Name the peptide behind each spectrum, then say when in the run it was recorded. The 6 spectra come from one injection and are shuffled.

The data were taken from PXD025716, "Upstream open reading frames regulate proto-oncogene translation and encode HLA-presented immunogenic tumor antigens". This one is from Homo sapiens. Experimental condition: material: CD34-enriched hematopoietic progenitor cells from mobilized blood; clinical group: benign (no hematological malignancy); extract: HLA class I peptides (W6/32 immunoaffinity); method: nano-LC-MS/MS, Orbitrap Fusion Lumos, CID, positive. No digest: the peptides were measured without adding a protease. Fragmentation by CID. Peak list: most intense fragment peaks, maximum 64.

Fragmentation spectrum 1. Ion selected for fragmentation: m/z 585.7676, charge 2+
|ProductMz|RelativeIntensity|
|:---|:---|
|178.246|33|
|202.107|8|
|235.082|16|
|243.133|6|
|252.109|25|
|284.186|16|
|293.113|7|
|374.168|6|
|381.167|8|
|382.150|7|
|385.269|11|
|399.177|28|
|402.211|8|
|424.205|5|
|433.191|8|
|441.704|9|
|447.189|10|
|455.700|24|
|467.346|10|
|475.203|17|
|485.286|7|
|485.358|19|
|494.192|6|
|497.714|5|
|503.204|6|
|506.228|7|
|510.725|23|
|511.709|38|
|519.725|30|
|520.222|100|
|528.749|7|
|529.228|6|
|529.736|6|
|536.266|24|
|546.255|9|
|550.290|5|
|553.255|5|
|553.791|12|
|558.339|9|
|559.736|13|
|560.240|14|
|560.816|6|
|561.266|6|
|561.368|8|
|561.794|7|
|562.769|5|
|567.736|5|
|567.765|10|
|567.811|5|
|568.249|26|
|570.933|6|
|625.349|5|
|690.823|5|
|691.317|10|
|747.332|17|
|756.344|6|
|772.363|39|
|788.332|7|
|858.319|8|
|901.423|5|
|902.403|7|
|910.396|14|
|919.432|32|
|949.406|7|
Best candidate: NHFPNHYEL - 99%
Ions assigned: {"y3 +YEL": 424.205, "y4 +H": 561.266, "y6 +PN": 772.363, "y7 +F": 919.432, "y8^2 +H": 528.749, "b2 +NH": 252.109, "b3 +F": 399.177, "b6 +PNH": 747.332, "b6^2": 374.168, "b7 +Y": 910.396, "b7^2": 455.700, "b8^2 +E": 520.222, "y2-H2O": 243.133, "y7-H2O": 901.423, "y7-NH3": 902.403, "b2-NH3": 235.082, "b3-H2O": 381.167, "b3-NH3": 382.150, "b7-NH3^2": 447.189, "b8-NH3^2": 511.709, "int YE": 293.113}
Eluted at 35.0 min

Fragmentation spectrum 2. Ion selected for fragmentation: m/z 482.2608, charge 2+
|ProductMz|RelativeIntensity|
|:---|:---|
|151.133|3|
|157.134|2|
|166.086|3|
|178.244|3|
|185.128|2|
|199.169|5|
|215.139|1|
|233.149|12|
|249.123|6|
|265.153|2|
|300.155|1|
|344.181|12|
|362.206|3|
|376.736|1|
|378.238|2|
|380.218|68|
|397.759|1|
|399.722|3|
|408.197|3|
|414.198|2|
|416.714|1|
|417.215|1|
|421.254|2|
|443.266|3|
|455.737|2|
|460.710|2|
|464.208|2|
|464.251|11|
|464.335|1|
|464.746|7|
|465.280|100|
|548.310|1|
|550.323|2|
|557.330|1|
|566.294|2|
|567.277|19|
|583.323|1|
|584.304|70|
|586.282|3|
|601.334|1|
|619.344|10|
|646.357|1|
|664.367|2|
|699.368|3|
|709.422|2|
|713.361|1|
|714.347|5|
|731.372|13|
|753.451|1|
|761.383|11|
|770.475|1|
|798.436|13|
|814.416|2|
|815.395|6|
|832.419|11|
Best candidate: ALDNGLFTL - 99%
Ions assigned: {"y2 +TL": 233.149, "y3 +F": 380.218, "y5 +GL": 550.323, "y6 +N": 664.367, "b2 +AL": 185.128, "b3 +D": 300.155, "b4 +N": 414.198, "b6 +GL": 584.304, "b7 +F": 731.372, "b8 +T": 832.419, "y2-H2O": 215.139, "y3-H2O": 362.206, "y6-H2O": 646.357, "y7-H2O": 761.383, "b6-H2O": 566.294, "b6-NH3": 567.277, "b7-H2O": 713.361, "b7-NH3": 714.347, "b8-H2O": 814.416, "b8-NH3": 815.395, "a2": 157.134, "int FT": 249.123}
Further peaks fit a co-eluting peptide: NADTLALVF/2 at m/z 482.26, with y1 166.086, y2 265.153, y3 378.238, b6 586.282, b7 699.368, b8 798.436
Eluted at 82.3 min

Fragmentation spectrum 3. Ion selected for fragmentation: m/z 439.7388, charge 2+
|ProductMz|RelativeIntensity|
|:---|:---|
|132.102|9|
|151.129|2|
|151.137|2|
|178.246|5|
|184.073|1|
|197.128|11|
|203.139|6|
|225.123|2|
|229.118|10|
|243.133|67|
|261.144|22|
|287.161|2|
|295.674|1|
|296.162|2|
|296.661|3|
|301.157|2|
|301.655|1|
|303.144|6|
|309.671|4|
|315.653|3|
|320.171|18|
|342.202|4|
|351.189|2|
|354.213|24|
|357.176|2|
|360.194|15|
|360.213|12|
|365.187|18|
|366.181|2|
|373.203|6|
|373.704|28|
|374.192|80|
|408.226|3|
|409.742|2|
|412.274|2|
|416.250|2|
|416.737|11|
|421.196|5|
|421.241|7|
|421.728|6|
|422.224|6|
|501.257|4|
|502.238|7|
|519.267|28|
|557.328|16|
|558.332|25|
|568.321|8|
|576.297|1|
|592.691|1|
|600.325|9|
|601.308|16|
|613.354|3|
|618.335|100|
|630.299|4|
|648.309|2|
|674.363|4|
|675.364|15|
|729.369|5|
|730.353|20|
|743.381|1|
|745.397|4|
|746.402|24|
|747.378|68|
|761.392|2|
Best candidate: QHGPVVEL - 99%
Ions assigned: {"y1 +L": 132.102, "y2 +E": 261.144, "y3 +V": 360.213, "y6 +GPV": 613.354, "b5": 519.267, "b6 +V": 618.335, "b6^2": 309.671, "b7 +E": 747.378, "b7^2": 374.192, "y2-H2O": 243.133, "y3-H2O": 342.202, "b5-H2O": 501.257, "b5-NH3": 502.238, "b6-H2O": 600.325, "b6-NH3": 601.308, "b6-NH3^2": 301.157, "b7-H2O": 729.369, "b7-NH3": 730.353, "b7-H2O^2": 365.187, "int PV": 197.128, "int VE": 229.118}
Eluted at 36.9 min

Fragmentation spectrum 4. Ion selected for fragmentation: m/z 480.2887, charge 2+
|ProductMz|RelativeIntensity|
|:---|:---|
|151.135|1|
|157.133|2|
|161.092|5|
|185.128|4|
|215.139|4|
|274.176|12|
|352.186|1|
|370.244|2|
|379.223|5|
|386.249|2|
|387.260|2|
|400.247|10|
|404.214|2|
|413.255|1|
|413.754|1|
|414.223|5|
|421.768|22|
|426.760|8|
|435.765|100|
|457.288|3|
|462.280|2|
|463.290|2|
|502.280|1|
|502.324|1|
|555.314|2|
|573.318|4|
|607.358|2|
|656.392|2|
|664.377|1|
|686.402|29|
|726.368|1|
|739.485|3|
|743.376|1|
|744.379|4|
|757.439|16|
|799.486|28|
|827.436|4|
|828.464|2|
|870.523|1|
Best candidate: MRTLAILAA - 95%
Ions assigned: {"y2 +AA": 161.092, "y3 +L": 274.176, "y4 +I": 387.260, "b4": 502.280, "b5 +A": 573.318, "b6 +I": 686.402, "b7 +L": 799.486, "b7^2": 400.247, "b8 +A": 870.523, "b8^2": 435.765, "b8-H2O^2": 426.760, "int LA-CO": 157.133, "int LA": 185.128, "int TL": 215.139}
Eluted at 55.0 min

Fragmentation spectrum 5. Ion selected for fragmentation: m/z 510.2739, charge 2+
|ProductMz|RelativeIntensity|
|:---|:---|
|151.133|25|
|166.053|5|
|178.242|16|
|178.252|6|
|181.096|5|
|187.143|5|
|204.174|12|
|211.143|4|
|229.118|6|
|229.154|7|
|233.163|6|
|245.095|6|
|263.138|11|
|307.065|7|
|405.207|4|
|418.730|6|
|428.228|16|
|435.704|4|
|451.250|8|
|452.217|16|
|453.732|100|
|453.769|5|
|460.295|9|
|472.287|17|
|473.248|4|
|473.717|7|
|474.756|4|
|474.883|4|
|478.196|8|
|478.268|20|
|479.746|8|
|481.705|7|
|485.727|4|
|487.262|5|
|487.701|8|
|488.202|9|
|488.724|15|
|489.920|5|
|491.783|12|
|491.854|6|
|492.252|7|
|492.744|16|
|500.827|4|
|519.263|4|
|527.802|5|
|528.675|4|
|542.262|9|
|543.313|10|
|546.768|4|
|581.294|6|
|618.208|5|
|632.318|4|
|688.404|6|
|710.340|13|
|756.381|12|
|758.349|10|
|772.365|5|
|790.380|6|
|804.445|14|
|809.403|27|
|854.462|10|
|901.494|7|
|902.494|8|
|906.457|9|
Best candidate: LPVEKASEF - 99%
Ions assigned: {"y5": 581.294, "y6 +E": 710.340, "y7 +V": 809.403, "y7^2": 405.207, "y8 +P": 906.457, "y8^2": 453.732, "b2 +LP": 211.143, "b8": 854.462, "b8-H2O^2": 418.730}
Eluted at 39.5 min

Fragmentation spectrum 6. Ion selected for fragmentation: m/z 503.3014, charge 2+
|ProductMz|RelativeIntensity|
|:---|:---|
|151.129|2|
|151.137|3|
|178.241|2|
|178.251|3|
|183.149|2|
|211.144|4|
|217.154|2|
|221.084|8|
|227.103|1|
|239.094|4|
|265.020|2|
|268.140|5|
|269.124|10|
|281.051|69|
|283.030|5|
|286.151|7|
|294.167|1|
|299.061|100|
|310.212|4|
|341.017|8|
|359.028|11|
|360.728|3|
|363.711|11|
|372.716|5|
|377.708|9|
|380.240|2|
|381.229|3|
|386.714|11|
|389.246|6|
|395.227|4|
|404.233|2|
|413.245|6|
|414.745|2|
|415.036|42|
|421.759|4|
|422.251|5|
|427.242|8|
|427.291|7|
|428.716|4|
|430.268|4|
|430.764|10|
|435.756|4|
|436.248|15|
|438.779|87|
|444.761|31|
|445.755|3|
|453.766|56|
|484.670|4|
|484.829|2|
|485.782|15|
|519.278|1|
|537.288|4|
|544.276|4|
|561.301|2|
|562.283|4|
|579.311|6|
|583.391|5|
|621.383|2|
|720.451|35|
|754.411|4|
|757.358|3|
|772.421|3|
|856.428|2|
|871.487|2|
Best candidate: ERHRPLVV - 99%
Ions assigned: {"y2 +VV": 217.154, "y4 +PL": 427.291, "y5 +R": 583.391, "y6 +H": 720.451, "y6^2": 360.728, "y7^2 +R": 438.779, "b2 +ER": 286.151, "b4 +HR": 579.311, "b6^2 +PL": 395.227, "b7^2 +V": 444.761, "y7-NH3^2": 430.268, "b2-H2O": 268.140, "b2-NH3": 269.124, "b4-H2O": 561.301, "b4-NH3": 562.283, "b6-NH3": 772.421, "b6-NH3^2": 386.714, "b7-NH3": 871.487, "b7-H2O^2": 435.756, "b7-NH3^2": 436.248, "int PLV": 310.212}
Eluted at 16.0 min